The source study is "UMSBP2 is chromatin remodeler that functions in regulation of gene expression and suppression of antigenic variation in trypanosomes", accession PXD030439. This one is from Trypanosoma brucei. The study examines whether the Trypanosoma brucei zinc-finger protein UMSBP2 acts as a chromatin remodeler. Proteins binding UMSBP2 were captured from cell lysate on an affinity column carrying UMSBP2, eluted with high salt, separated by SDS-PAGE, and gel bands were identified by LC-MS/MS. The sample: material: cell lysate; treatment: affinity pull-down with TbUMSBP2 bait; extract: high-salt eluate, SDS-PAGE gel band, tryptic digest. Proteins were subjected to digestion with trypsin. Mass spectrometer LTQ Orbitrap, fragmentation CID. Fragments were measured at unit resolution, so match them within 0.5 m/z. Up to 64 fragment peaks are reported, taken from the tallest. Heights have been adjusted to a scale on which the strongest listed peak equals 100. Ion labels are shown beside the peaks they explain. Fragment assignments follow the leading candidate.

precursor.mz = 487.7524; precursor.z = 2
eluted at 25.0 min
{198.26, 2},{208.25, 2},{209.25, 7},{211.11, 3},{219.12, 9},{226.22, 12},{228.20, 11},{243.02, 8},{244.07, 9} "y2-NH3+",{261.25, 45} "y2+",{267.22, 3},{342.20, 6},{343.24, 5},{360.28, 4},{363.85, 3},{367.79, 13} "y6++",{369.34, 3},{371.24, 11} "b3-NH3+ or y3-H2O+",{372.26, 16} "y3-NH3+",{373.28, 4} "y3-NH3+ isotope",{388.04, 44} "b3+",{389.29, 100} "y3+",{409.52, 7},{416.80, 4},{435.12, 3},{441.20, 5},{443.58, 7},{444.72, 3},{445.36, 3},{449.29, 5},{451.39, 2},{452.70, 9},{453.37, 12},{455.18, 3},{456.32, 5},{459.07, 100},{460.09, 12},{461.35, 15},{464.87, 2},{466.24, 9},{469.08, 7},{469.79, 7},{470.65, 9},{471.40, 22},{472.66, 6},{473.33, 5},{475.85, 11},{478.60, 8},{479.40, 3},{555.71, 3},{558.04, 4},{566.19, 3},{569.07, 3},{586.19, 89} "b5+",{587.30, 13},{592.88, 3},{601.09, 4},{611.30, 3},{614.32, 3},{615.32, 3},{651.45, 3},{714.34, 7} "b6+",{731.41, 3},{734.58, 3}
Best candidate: [Gln->pyro-Glu]-QEFVVQNK
Probability correct: 0.95
Chemical formula: C44H67N11O14; Monoisotopic mass: 973.4869 Da; Backbone bonds with an ion: 4 of 7; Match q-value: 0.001; Species: Trypanosoma brucei; Residues whose order the peaks leave open: Q1-E2, N7-K8